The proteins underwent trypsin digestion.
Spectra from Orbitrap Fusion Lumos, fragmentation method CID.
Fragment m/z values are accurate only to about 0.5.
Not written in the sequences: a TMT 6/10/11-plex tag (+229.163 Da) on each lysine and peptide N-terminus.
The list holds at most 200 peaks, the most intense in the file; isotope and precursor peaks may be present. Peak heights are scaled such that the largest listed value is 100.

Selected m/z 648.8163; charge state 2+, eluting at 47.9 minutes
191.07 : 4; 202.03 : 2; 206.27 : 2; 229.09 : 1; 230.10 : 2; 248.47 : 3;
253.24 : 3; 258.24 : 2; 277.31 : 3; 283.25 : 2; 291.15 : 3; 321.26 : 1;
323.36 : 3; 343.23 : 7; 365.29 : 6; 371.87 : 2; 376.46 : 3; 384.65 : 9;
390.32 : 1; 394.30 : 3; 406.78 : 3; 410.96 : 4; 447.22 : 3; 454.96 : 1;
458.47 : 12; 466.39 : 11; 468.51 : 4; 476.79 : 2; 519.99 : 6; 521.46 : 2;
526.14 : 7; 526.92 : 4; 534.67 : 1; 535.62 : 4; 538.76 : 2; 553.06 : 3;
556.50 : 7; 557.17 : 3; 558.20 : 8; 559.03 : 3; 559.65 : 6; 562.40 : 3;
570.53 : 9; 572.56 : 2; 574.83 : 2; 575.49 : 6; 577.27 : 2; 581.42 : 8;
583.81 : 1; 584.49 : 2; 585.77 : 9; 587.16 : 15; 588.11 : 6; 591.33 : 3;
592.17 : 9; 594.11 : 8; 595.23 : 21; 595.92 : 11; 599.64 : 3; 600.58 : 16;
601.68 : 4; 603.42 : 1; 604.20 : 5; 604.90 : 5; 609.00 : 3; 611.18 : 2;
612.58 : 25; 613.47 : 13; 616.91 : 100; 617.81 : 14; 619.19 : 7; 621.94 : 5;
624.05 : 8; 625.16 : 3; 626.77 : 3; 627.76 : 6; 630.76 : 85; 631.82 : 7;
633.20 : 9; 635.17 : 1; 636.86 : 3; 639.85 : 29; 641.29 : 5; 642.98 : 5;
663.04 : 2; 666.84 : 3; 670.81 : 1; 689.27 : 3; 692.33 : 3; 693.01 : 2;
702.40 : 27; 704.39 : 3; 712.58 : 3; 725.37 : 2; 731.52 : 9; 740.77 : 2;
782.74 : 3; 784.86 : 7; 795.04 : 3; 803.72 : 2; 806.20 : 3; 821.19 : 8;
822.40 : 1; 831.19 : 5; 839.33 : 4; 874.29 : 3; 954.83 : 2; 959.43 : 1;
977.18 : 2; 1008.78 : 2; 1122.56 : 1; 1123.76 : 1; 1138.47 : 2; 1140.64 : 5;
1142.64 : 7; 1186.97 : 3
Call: LDEDEQYR (prob. 0.90)
PTMs: only the fixed ones | Chemical formula: C52[13C]4H86N13[15N]O21 | Calculated mass: 1295.6196 Da | Cleavages seen: 5 of 7 | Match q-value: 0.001 | Order not fixed by the main ion series: Q6-R8
Identified fragments:
mz,ion
343.23,b1
458.47,b2
466.39,y3
577.27,y4-H2O
587.16,b3
588.11,b3 isotope
595.23,y4
639.85,precursor-H2O++
692.33,y5-H2O
702.40,b4
839.33,y6